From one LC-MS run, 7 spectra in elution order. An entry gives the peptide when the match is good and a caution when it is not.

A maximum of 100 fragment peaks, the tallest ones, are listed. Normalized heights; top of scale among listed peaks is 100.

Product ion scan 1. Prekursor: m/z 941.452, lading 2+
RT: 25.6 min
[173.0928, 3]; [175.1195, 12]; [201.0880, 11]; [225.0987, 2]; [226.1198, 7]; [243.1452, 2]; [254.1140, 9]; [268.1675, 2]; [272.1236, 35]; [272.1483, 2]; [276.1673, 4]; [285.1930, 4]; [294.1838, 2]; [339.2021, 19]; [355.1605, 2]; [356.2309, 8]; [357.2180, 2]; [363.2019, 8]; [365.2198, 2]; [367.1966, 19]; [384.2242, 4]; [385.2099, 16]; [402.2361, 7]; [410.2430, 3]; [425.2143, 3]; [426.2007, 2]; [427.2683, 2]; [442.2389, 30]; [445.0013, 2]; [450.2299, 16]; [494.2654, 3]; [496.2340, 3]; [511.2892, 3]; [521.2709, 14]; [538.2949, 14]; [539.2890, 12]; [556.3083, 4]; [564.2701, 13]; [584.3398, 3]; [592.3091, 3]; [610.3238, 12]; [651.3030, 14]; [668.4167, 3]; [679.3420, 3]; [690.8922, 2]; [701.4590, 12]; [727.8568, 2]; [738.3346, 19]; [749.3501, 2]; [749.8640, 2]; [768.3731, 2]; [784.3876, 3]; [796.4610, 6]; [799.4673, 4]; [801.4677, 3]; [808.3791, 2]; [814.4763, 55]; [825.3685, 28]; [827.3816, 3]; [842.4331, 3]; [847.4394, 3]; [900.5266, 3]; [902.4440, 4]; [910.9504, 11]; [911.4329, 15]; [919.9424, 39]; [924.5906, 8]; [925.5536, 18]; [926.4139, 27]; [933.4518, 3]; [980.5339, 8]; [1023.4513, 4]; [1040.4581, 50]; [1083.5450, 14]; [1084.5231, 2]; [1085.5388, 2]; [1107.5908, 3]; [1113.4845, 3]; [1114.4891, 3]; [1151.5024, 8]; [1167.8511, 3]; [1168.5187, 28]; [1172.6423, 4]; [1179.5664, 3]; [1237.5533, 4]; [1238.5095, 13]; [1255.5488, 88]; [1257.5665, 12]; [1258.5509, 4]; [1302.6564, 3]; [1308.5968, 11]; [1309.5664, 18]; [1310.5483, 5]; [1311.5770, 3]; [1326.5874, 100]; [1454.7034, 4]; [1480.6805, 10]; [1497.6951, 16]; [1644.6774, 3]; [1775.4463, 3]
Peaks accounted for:
y_1+ +R 175.1195
y_2+ +T 276.1673
y_3+ +S 363.2019
y_4+ +S 450.2299
y_5+ +N 564.2701
y_6+ +S 651.3030
y_7+ +S 738.3346
y_8+ +S 825.3685
y_9+ +T 926.4139
y_10+ +N 1040.4581
y_11+ +Q 1168.5187
y_12+ +S 1255.5488
y_13+ +A 1326.5874
y_14+ +K[+43.0058] 1497.6951
y_14++ 749.3501
b_2+ +EA 201.0880
b_3+ +A 272.1236
b_4+ +L 385.2099
b_5+ +K[+43.0058] 556.3083
b_8+ +ASQ 842.4331
y_10-NH3+ 1023.4513
y_11-NH3+ 1151.5024
y_12-H2O+ 1237.5533
y_12-NH3+ 1238.5095
y_13-H2O+ 1308.5968
y_13-NH3+ 1309.5664
y_14-NH3+ 1480.6805
b_3-H2O+ 254.1140
b_4-H2O+ 367.1966
b_5-H2O+ 538.2949
b_5-NH3+ 539.2890
b_6-NH3+ 610.3238
a_2+ 173.0928
internal K[+43.0058]A 243.1452
internal LK[+43.0058] 285.1930
internal ALK[+43.0058] 356.2309
internal AALK[+43.0058] 427.2683
Rank 1: EAALK[+43.0058]ASQNTSSSNSSTR (99%)
Intensity explained: 61%

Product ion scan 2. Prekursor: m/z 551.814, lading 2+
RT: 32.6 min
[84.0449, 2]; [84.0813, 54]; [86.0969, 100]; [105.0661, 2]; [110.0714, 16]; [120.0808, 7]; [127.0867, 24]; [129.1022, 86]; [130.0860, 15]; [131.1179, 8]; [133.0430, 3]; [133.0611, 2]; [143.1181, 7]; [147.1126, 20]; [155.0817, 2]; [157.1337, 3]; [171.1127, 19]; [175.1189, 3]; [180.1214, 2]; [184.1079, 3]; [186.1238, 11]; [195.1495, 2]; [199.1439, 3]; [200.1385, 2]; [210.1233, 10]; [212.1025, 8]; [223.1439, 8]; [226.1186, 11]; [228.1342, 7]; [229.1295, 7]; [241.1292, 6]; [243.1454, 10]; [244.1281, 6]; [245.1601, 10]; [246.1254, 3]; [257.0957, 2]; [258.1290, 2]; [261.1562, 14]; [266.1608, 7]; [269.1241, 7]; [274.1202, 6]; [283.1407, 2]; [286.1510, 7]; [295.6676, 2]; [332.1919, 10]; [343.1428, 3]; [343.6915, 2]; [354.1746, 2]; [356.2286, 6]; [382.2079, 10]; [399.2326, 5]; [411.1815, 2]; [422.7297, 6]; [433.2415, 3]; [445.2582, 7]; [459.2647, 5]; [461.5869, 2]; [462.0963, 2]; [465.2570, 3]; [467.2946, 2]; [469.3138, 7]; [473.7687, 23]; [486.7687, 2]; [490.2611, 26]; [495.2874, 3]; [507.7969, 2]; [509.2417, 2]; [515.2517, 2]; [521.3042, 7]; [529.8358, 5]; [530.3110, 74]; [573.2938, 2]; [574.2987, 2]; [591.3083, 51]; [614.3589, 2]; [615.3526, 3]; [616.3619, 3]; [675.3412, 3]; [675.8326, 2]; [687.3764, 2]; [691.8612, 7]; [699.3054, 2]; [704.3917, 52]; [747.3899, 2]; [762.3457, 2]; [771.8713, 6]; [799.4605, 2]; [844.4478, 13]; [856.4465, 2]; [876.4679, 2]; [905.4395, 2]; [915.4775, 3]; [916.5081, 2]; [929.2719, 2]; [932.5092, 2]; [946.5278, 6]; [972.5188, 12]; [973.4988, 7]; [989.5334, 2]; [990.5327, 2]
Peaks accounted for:
y_1+ +K 147.1126
y_2+ +N 261.1562
y_3+ +A 332.1919
y_4+ +T 433.2415
y_5+ +G 490.2611
y_6+ +T 591.3083
y_7+ +L 704.3917
y_9++ +GK 445.2582
y_10+ +G 946.5278
y_10++ 473.7687
b_4+ 399.2326
y_1-NH3+ 130.0860
y_2-NH3+ 244.1281
y_6-H2O+ 573.2938
y_7-H2O++ 343.6915
y_10-NH3++ 465.2570
b_4-NH3+ 382.2079
b_5-NH3+ 495.2874
a_1+ 129.1022
a_2+ 186.1238
a_3+ 243.1454
internal GGKL 356.2286
imm K-NH3 84.0813
imm L/I 86.0969
Rank 1: [+43.0058]-LGGKLTGTANK (95%)
Intensity explained: 55%

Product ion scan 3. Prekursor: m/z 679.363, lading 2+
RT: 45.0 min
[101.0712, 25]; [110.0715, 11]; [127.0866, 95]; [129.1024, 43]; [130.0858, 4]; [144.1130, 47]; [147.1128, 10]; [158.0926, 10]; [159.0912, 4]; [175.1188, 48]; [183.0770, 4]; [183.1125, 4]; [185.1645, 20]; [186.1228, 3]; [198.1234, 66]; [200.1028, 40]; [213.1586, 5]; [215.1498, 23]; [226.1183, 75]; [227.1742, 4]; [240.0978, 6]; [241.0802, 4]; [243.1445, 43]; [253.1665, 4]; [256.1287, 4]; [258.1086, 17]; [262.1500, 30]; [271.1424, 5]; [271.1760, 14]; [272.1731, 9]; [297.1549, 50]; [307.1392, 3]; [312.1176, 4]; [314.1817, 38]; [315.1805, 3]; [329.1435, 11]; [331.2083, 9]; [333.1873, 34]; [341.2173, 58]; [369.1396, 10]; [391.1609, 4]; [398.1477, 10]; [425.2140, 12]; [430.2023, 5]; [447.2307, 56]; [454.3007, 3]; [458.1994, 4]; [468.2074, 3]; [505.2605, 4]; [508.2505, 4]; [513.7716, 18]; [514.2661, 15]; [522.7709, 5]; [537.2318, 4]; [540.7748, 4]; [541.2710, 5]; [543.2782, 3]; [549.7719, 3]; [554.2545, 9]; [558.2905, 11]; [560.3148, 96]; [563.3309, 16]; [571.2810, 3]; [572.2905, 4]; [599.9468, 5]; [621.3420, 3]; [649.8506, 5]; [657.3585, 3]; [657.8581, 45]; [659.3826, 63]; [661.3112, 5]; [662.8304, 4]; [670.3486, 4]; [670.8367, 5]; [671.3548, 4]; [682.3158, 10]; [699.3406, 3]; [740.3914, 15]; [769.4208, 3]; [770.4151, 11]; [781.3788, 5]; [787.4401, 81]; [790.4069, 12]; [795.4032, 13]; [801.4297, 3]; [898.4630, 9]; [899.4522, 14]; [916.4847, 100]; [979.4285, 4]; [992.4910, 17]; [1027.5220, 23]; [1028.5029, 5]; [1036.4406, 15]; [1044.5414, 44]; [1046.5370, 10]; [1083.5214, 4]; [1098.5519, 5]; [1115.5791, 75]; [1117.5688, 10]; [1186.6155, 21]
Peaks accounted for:
y_1+ +R 175.1188
y_2+ +S 262.1500
y_3+ +A 333.1873
y_4+ +N 447.2307
y_5+ +L 560.3148
y_6+ +V 659.3826
y_7+ +Q 787.4401
y_8+ +E 916.4847
y_9+ +Q 1044.5414
y_9++ 522.7709
y_10+ +A 1115.5791
y_10++ 558.2905
y_11+ +A 1186.6155
b_2+ +[+43.0058]-KA 243.1445
b_3+ +A 314.1817
b_5+ +QE 571.2810
b_6+ +Q 699.3406
y_1-NH3+ 158.0926
y_3-H2O+ 315.1805
y_4-NH3+ 430.2023
y_7-NH3+ 770.4151
y_8-NH3+ 899.4522
y_9-NH3+ 1027.5220
y_9-H2O++ 513.7716
y_9-NH3++ 514.2661
y_10-NH3+ 1098.5519
b_2-NH3+ 226.1183
b_3-NH3+ 297.1549
b_4-NH3+ 425.2140
b_5-NH3+ 554.2545
b_6-NH3+ 682.3158
b_7-NH3+ 781.3788
a_1+ 144.1130
a_2+ 215.1498
internal VL-CO 185.1645
internal AQ 200.1028
internal VL 213.1586
internal QE-H2O 240.0978
internal QE 258.1086
internal AQE 329.1435
internal QVL 341.2173
imm Q 101.0712
Rank 1: [+43.0058]-KAAQEQVLNASR (99%)
Intensity explained: 68%

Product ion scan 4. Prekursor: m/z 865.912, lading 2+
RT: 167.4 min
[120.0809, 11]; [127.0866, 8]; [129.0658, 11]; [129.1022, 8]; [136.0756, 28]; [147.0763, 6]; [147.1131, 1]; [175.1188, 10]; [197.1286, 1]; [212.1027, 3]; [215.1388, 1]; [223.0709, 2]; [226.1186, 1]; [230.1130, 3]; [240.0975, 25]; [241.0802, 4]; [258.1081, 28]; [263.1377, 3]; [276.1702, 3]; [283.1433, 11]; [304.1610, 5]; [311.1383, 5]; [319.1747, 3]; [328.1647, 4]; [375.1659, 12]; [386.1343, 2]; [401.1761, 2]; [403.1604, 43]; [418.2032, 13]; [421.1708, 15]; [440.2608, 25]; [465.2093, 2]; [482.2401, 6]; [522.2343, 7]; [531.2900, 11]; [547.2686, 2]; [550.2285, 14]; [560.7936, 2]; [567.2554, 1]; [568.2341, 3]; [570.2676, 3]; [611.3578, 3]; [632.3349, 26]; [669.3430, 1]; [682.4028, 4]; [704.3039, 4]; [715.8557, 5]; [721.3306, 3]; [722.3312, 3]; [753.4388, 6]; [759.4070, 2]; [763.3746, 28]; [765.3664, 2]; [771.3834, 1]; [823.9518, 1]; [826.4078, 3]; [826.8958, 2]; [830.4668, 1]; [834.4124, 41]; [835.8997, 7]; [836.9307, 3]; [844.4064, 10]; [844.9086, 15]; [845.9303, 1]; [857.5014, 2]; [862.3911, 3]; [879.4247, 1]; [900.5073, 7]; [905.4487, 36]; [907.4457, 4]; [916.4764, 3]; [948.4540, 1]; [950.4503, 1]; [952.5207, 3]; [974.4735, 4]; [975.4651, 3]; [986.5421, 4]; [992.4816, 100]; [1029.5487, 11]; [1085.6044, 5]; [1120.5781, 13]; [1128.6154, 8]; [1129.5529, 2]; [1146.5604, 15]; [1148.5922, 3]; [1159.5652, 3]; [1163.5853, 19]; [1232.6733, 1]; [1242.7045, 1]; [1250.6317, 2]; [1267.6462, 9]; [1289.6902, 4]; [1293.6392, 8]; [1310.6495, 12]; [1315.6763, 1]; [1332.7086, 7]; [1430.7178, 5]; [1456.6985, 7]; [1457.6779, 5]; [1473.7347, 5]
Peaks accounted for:
y_1+ +R 175.1188
y_2+ +E 304.1610
y_3+ +N 418.2032
y_4+ +L 531.2900
y_5+ +T 632.3349
y_6+ +M 763.3746
y_7+ +A 834.4124
y_8+ +A 905.4487
y_9+ +S 992.4816
y_10+ +K[+43.0058] 1163.5853
y_11+ +F 1310.6495
b_2+ +EQ 258.1081
b_3+ +Y 421.1708
b_4+ +F 568.2341
y_3-NH3+ 401.1761
y_9-H2O+ 974.4735
y_10-NH3+ 1146.5604
y_12-NH3+ 1456.6985
b_2-H2O+ 240.0975
b_2-NH3+ 241.0802
b_3-H2O+ 403.1604
b_4-H2O+ 550.2285
b_5-H2O+ 721.3306
a_2+ 230.1130
internal TL-H2O 197.1286
internal TL 215.1388
internal YF-CO 283.1433
internal YF 311.1383
internal FK[+43.0058] 319.1747
internal AAMT 375.1659
internal YFK[+43.0058] 482.2401
imm F 120.0809
imm Y 136.0756
Rank 1: EQYFK[+43.0058]SAAMTLNER (99%)
Intensity explained: 65%

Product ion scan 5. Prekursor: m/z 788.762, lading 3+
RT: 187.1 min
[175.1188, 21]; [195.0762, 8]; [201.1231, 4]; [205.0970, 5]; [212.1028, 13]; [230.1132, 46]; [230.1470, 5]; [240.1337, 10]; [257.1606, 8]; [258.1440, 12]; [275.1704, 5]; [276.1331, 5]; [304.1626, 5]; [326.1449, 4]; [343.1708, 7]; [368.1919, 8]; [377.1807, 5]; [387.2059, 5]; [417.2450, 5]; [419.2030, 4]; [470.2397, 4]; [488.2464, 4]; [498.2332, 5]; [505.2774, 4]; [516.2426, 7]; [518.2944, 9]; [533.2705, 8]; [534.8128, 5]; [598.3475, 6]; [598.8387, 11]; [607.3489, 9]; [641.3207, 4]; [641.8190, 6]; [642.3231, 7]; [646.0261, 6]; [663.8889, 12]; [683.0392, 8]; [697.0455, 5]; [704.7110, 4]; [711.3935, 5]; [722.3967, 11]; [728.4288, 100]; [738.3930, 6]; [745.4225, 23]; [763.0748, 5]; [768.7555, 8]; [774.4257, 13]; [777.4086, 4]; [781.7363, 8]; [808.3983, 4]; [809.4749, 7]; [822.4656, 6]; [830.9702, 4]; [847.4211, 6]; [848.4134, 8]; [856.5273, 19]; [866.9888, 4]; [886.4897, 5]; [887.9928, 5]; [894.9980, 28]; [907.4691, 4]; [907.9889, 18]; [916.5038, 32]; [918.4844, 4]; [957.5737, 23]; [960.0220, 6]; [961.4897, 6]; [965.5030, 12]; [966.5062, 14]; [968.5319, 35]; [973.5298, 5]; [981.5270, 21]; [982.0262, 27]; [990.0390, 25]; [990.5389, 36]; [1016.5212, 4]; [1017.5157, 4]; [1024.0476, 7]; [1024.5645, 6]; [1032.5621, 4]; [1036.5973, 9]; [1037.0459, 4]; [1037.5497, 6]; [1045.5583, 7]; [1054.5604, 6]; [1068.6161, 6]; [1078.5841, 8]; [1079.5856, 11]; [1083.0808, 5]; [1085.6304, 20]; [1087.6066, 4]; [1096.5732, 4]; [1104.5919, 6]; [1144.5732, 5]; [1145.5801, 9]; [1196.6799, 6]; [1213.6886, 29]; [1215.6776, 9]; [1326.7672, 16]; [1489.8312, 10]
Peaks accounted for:
y_1+ +R 175.1188
y_2+ +E 304.1626
y_3+ +L 417.2450
y_4+ +T 518.2944
y_6+ +PL 728.4288
y_7+ +K 856.5273
y_8+ +T 957.5737
y_9+ +Q 1085.6304
y_10+ +Q 1213.6886
y_10++ 607.3489
y_11+ +I 1326.7672
y_11++ 663.8889
y_12+ +Y 1489.8312
y_12++ 745.4225
y_13++ +K[+43.0058] 830.9702
y_14++ +N 887.9928
y_15++ +G 916.5038
y_16++ +F 990.0390
y_18++ +TQ 1104.5919
b_3+ +GVT 258.1440
b_5+ +QF 533.2705
y_10-H2O++ 598.3475
y_10-NH3++ 598.8387
y_13-NH3++ 822.4656
y_15-NH3++ 907.9889
y_16-NH3++ 981.5270
y_17-NH3++ 1045.5583
b_3-H2O+ 240.1337
b_4-H2O+ 368.1919
b_5-NH3+ 516.2426
b_17-H2O++ 965.5030
a_3+ 230.1470
a_5+ 505.2774
internal VT 201.1231
internal FG 205.0970
internal TQ-H2O 212.1028
internal TQ 230.1132
internal QF 276.1331
internal GNK[+43.0058] 343.1708
internal TQF 377.1807
y_16-NH3++ M+1 982.0262
y_16++ M+1 990.5389
Rank 1: GVTQFGNK[+43.0058]YIQQTKPLTLER (99%)
Intensity explained: 62%

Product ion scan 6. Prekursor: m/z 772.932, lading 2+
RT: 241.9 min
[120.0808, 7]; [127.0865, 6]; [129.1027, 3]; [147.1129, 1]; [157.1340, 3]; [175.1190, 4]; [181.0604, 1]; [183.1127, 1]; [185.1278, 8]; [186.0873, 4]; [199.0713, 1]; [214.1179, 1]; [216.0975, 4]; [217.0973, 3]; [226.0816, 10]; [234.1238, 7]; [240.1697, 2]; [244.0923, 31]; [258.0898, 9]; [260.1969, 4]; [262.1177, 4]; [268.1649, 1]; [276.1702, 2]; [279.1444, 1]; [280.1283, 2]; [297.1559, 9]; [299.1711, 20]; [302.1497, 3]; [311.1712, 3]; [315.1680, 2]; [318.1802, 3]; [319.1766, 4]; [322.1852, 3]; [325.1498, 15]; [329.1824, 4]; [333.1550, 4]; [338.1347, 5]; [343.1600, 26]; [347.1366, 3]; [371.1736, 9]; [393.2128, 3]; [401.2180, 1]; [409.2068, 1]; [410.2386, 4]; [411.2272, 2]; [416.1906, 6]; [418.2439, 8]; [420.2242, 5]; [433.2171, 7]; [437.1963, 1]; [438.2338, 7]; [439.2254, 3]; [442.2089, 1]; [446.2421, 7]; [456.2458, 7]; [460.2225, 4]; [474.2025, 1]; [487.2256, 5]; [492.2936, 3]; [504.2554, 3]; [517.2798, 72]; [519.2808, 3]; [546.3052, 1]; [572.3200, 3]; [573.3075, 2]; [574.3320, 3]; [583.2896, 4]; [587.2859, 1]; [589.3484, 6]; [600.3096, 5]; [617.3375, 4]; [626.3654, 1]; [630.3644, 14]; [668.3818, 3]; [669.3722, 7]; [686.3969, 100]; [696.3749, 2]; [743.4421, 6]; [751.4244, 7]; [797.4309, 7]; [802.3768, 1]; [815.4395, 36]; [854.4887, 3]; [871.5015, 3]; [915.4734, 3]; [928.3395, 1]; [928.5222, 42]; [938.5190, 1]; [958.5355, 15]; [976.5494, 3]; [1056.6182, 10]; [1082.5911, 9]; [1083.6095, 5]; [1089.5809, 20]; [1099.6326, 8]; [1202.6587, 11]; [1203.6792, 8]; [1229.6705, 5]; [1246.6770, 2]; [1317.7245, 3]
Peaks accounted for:
y_1+ +R 175.1190
y_2+ +F 322.1852
y_4+ +GL 492.2936
y_5+ +P 589.3484
y_6+ +P 686.3969
y_7+ +E 815.4395
y_8+ +I 928.5222
y_9+ +K[+43.0058] 1099.6326
y_10+ +F 1246.6770
b_2+ +IA 185.1278
b_3+ +N 299.1711
b_4+ +F 446.2421
b_5+ +K[+43.0058] 617.3375
y_3-NH3+ 418.2439
y_5-NH3+ 572.3200
y_6-NH3+ 669.3722
y_7-H2O+ 797.4309
y_8-NH3++ 456.2458
y_9-NH3+ 1082.5911
y_10-NH3+ 1229.6705
b_5-NH3+ 600.3096
b_8-H2O+ 938.5190
a_2+ 157.1340
internal AN 186.0873
internal NF-CO 234.1238
internal NF 262.1177
internal PGL 268.1649
internal GLF 318.1802
internal FK[+43.0058] 319.1766
internal ANF 333.1550
internal NFK[+43.0058] 433.2171
internal ANFK[+43.0058] 504.2554
internal NFK[+43.0058]I 546.3052
imm F 120.0808
Rank 1: IANFK[+43.0058]IEPPGLFR (75%) or [+43.0058]-IANFKIEPPGLFR (25%)

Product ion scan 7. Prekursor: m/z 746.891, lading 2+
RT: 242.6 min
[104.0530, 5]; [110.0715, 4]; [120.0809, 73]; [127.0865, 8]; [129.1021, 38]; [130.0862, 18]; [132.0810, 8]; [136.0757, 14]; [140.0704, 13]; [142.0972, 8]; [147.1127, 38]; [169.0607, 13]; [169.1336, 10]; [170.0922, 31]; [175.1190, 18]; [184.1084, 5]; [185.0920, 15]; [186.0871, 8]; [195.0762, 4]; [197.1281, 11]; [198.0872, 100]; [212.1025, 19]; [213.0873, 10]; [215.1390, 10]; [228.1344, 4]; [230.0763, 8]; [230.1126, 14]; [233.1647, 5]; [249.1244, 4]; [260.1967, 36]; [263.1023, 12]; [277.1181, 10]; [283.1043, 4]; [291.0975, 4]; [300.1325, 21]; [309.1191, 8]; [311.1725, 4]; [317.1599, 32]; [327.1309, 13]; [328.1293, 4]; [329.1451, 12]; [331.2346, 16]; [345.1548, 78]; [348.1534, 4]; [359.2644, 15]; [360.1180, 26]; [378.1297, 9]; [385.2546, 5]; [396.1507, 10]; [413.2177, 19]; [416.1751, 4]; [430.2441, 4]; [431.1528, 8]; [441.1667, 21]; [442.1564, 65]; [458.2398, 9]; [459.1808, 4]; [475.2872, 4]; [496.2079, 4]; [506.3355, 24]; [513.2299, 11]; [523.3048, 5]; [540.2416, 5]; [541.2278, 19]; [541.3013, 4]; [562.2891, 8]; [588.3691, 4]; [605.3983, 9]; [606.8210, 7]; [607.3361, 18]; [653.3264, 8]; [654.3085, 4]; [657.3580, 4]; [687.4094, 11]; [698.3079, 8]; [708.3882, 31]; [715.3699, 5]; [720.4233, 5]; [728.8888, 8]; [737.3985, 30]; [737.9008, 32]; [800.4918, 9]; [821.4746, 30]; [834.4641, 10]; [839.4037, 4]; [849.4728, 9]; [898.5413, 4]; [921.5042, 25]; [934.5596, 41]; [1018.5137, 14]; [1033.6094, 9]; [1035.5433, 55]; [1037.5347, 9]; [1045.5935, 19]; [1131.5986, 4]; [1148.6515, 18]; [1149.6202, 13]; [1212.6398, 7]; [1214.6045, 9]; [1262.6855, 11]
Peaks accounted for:
y_1+ +K 147.1127
y_2+ +L 260.1967
y_3+ +A 331.2346
y_5+ +FE 607.3361
y_6+ +T 708.3882
y_7+ +L 821.4746
y_8+ +L 934.5596
y_9+ +V 1033.6094
y_10+ +D 1148.6515
y_11+ +N 1262.6855
b_2+ +QT 230.1126
b_4+ +ND 459.1808
y_1-H2O+ 129.1021
y_1-NH3+ 130.0862
b_2-H2O+ 212.1025
b_2-NH3+ 213.0873
b_3-NH3+ 327.1309
b_4-H2O+ 441.1667
b_4-NH3+ 442.1564
b_5-H2O+ 540.2416
b_5-NH3+ 541.2278
b_6-H2O+ 653.3264
b_6-NH3+ 654.3085
b_11-H2O+ 1214.6045
p-H2O++ 737.3985
p-NH3++ 737.9008
internal NDV 329.1451
internal FEA 348.1534
internal LLTF 475.2872
imm F 120.0809
Rank 1: QTNDVLLTFEALK as its M+1 isotope (90%)
Intensity explained: 42%

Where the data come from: Species: Homo sapiens. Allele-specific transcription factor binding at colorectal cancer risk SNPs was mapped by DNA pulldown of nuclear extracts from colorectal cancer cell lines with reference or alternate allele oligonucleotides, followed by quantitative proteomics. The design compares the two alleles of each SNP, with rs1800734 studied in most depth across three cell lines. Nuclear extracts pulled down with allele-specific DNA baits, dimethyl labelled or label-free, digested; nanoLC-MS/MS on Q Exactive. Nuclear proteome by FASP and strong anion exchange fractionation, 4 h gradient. Conditions of this sample: strain: LoVo. The digest was prepared with trypsin. Fragmentation = HCD.